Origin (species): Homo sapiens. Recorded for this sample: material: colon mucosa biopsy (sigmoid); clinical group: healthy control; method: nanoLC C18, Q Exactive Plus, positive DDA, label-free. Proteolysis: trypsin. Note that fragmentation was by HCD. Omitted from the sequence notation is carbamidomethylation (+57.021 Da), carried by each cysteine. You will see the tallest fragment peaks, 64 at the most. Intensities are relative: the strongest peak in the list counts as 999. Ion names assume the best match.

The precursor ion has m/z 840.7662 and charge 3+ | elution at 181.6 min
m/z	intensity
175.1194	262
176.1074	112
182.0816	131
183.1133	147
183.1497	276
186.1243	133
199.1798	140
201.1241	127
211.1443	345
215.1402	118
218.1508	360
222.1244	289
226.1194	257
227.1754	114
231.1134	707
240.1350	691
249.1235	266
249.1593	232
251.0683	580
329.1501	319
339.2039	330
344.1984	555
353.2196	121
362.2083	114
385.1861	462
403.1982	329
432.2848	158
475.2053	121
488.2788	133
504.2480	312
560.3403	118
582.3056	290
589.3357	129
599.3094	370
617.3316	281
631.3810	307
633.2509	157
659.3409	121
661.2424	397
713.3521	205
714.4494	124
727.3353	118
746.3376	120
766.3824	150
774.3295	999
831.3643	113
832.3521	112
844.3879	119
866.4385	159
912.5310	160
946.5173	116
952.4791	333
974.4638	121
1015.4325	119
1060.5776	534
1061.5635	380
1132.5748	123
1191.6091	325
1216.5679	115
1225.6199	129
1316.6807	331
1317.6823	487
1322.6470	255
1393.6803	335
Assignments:
mz,ion
201.1241,y2-NH3
218.1508,y2
222.1244,b2-H2O
240.1350,b2
385.1861,b3-H2O
403.1982,b3
432.2848,y4
504.2480,b4
560.3403,y5
582.3056,internal PLYHA
589.3357,a5
617.3316,b5
631.3810,y6
946.5173,y9
952.4791,y18^2+
1060.5776,y11
1132.5748,y21-NH3^2+
1191.6091,y12
1322.6470,y13
1393.6803,y14
Suggested sequence: [Gln->pyro-Glu]-QKYTLPLYHAMMGGSEVAQTLAK - very strong, 99%
Formula: C113H178N28O33S2
Monoisotopic mass: 2519.2553 Da
Precursor error: +8.5 ppm
Residues the ladder does not order: Q1-K2, P6-H9, S15-V17, T20-L21, A22-K23